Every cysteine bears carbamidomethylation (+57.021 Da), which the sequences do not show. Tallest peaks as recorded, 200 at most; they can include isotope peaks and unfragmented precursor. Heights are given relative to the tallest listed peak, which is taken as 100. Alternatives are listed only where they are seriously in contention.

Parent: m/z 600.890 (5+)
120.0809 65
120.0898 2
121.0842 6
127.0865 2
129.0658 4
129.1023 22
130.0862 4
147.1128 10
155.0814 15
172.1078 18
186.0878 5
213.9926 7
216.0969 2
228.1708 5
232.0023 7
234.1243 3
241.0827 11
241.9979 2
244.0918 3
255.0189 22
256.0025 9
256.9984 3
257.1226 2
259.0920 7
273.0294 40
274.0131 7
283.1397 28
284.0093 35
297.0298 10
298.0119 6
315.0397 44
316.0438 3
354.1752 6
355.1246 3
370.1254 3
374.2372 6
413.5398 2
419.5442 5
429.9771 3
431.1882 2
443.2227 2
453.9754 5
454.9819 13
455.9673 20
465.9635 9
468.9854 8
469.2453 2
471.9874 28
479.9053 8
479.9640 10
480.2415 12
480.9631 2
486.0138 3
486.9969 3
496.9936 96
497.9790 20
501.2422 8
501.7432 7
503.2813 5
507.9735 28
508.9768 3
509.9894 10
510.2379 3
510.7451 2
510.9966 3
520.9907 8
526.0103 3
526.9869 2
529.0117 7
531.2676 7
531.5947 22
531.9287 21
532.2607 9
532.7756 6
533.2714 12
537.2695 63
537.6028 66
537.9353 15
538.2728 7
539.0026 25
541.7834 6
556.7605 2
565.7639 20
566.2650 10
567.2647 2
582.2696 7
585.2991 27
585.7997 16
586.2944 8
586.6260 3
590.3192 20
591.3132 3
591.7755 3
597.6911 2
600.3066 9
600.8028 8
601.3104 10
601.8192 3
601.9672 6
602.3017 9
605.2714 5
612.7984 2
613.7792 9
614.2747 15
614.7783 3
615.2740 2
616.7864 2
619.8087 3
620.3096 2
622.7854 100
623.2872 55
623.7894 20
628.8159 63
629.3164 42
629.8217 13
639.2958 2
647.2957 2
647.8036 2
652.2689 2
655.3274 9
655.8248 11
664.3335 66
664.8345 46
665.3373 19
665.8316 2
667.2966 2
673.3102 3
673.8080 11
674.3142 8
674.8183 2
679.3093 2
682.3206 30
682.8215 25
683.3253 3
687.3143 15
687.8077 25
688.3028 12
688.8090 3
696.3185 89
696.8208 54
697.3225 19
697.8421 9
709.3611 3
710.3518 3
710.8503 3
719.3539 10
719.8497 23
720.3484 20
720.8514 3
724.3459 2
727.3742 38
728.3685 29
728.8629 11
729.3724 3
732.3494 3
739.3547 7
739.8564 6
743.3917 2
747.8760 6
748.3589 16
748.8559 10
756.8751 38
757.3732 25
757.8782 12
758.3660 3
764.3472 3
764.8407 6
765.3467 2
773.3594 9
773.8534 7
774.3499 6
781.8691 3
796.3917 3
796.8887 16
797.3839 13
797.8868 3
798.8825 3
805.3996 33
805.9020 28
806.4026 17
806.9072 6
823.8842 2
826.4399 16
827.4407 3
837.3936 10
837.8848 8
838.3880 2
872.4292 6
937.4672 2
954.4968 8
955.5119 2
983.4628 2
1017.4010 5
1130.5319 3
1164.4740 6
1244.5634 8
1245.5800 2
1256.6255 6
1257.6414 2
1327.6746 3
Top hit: VKKEEEEEENFPGQASSQQVHSENIK (very strong, 99%)
From protein: Zinc finger protein 35 (ZNF35, P13682) | Residues: 19-44 | Organism: Homo sapiens | Precursor neutral mass: 2999.414 Da | Order not fixed by the main ion series: V1-K2, K3-E6, N24-I25
Identified fragments:
mz,ion
120.0809,Imm-F
121.0842,Imm-F isotope
127.0865,internal-PG-CO
129.1023,y1-H2O
130.0862,y1-NH3
147.1128,y1
155.0814,internal-PG
186.0878,internal-GQ
216.0969,internal-SQ
228.1708,b2
241.0827,internal-EE-H2O
244.0918,internal-EN
257.1226,internal-QQ
259.0920,internal-EE
283.1397,internal-PGQ
354.1752,internal-PGQA
374.2372,y3
419.5442,y11+++
431.1882,internal-SSQQ
443.2227,y12+++
469.2453,y8-NH3++
501.2422,b8++
501.7432,b8++ isotope
503.2813,y4
532.7756,y9-H2O++
533.2714,y9-NH3++
537.2695,y15+++
537.6028,y15+++ isotope
537.9353,y15+++ 2nd isotope
538.2728,y15+++ 3rd isotope
541.7834,y9++
556.7605,b9-H2O++
565.7639,b9++
566.2650,b9++ isotope
582.2696,b15+++
585.2991,y10++
585.7997,y10++ isotope
590.3192,y5
613.7792,b10-H2O++
614.2747,b10-NH3++
614.7783,b10-NH3++ isotope
619.8087,y11-H2O++
620.3096,y11-H2O++ isotope
622.7854,b10++
623.2872,b10++ isotope
623.7894,b10++ 2nd isotope
628.8159,y11++
629.3164,y11++ isotope
629.8217,y11++ 2nd isotope
655.3274,y12-H2O++
655.8248,y12-NH3++
664.3335,y12++
664.8345,y12++ isotope
665.3373,y12++ 2nd isotope
687.3143,b11-H2O++
687.8077,b11-NH3++
696.3185,b11++
696.8208,b11++ isotope
697.3225,b11++ 2nd isotope
709.3611,y6-H2O
710.3518,y6-NH3
719.3539,y13-H2O++
719.8497,y13-NH3++
720.3484,y13-NH3++ isotope
720.8514,y13-NH3++ 2nd isotope
727.3742,y6
728.3685,y13++
743.3917,b6
747.8760,y14-H2O++
748.3589,y14-NH3++
748.8559,y14-NH3++ isotope
756.8751,y14++
757.3732,y14++ isotope
757.8782,y14++ 2nd isotope
764.3472,b13-H2O++
764.8407,b13-NH3++
765.3467,b13-NH3++ isotope
773.3594,b13++
796.3917,y15-H2O++
796.8887,y15-NH3++
797.3839,y15-NH3++ isotope
797.8868,y15-NH3++ 2nd isotope
805.3996,y15++
805.9020,y15++ isotope
806.4026,y15++ 2nd isotope
806.9072,y15++ 3rd isotope
826.4399,y7
827.4407,y7 isotope
837.3936,b14++
872.4292,b7
937.4672,y8-NH3
954.4968,y8
983.4628,b8-H2O
1130.5319,b9
1244.5634,b10
1256.6255,y11
1327.6746,y12

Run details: Source species: Homo sapiens. Digestion was done with trypsin. Frag. method: HCD.